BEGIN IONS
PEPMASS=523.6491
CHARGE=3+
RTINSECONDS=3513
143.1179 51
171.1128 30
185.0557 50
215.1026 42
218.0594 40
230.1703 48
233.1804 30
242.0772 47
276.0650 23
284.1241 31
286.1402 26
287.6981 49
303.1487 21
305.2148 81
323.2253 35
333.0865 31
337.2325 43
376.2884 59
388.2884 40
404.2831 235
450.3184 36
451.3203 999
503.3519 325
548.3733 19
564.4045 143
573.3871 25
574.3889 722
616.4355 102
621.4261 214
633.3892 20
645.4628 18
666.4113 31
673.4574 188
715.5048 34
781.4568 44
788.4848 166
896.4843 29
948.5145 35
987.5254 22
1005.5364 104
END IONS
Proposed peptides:
1. [TMTpro]-VVAVDC[Carbamidomethyl]GIK[TMTpro] (99%)
Explained intensity: 85%
Bond coverage: 8 of 8
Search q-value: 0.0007
Source protein: Carbamoyl-phosphate synthase [ammonia], mitochondrial (Cps1, Q8C196)
Organism: Mus musculus
Fragment matches: 451.32 -> y1 +K[TMTpro] | 564.40 -> y2 +I | 621.43 -> y3 +G | 781.46 -> y4 +C[Carbamidomethyl] | 896.48 -> y5 +D | 404.28 -> b1 +[TMTpro]-V | 503.35 -> b2 +V | 574.39 -> b3 +A | 673.46 -> b4 +V | 788.48 -> b5 +D | 948.51 -> b6 +C[Carbamidomethyl] | 1005.54 -> b7 +G | 987.53 -> b7-H2O | 376.29 -> a1 | 645.46 -> a4 | 143.12 -> int(VA-CO) | 171.11 -> int(VA) | 215.10 -> int(VD) | 218.06 -> int(C[Carbamidomethyl]G) | 276.07 -> int(DC[Carbamidomethyl]) | 286.14 -> int(AVD) | 333.09 -> int(DC[Carbamidomethyl]G) | 305.21 -> intact tag

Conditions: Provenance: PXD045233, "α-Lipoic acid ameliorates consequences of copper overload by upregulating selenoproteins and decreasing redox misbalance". Source species: Mus musculus. Sample details: strain: 3T3-L1; material: preadipocytes; method: TMTpro labelling, no fractionation. For digestion, trypsin was used. For these spectra the fragmentation method was HCD.